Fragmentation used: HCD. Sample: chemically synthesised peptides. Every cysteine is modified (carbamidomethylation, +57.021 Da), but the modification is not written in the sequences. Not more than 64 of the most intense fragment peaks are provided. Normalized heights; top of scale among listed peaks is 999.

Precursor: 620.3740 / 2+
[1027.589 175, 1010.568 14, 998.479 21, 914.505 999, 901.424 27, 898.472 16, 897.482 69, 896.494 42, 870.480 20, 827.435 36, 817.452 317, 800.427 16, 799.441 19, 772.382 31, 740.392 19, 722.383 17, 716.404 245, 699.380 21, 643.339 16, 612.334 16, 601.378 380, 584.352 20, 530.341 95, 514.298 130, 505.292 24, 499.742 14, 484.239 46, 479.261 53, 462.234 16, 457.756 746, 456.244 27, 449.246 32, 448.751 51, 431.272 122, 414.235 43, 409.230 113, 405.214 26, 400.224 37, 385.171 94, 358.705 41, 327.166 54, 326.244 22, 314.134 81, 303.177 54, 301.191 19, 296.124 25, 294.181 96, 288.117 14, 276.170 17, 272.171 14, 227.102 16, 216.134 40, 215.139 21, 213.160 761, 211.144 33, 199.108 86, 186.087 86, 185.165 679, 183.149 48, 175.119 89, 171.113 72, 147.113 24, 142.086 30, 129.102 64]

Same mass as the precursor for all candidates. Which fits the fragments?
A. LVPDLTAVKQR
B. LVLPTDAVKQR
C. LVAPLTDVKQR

Option B: LVLPTDAVKQR.

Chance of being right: 0.99
Assigned peaks: 175.119 = y1, 303.177 = y2, 431.272 = y3, 530.341 = y4, 601.378 = y5, 301.191 = y5++, 716.404 = y6, 358.705 = y6++, 817.452 = y7, 409.230 = y7++, 914.505 = y8, 457.756 = y8++, 1027.589 = y9, 514.298 = y9++, 213.160 = b2, 326.244 = b3, 584.352 = y5-NH3, 699.380 = y6-NH3, 799.441 = y7-H2O, 800.427 = y7-NH3, 400.224 = y7-H2O++, 896.494 = y8-H2O, 897.482 = y8-NH3, 448.751 = y8-H2O++, 449.246 = y8-NH3++, 1010.568 = y9-NH3, 505.292 = y9-H2O++, 185.165 = a2, 171.113 = int(AV), 183.149 = int(LP-CO), 199.108 = int(PT), 211.144 = int(LP), 288.117 = int(TDA), 296.124 = int(PTD-H2O), 314.134 = int(PTD), 385.171 = int(PTDA), 414.235 = int(DAVK), 484.239 = int(PTDAV), 612.334 = int(PTDAVK)